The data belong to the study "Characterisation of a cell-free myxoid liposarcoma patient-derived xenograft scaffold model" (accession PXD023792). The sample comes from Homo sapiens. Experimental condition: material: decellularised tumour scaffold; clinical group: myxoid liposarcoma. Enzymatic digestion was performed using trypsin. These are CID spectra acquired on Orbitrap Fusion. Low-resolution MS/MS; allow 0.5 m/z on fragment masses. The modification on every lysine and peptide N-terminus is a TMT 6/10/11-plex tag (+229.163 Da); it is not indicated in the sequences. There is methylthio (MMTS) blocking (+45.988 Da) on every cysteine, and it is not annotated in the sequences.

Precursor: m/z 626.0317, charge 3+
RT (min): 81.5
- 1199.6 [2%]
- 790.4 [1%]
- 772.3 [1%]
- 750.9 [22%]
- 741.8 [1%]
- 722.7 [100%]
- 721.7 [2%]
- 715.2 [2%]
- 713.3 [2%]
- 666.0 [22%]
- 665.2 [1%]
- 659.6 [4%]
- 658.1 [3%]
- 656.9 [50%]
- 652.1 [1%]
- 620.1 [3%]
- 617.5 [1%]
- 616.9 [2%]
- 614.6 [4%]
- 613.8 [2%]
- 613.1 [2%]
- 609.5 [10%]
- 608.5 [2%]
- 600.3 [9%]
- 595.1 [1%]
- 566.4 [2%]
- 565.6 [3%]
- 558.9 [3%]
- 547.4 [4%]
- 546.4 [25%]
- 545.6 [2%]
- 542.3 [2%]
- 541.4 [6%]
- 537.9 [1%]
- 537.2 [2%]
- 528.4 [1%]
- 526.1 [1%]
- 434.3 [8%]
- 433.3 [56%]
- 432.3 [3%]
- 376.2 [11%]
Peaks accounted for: 722.7 -> b12++; 433.3 -> y2; 656.9 -> b11-H2O++; 546.4 -> y3; 750.9 -> b13++; 666.0 -> b11++; 376.2 -> y1; 609.5 -> b10++; 600.3 -> b10-H2O++; 434.3 -> y2 iso1; 541.4 -> b3; 547.4 -> y3 iso1; 542.3 -> b3 iso1
Candidates, best first:
* LVVPASQCGSLIGK (prob. 90%)
PTMs: only the fixed ones
Formula: C77[13C]8H148N18[15N]2O22S2
Theoretical neutral mass: 1875.0728 Da
Explained intensity: 85%
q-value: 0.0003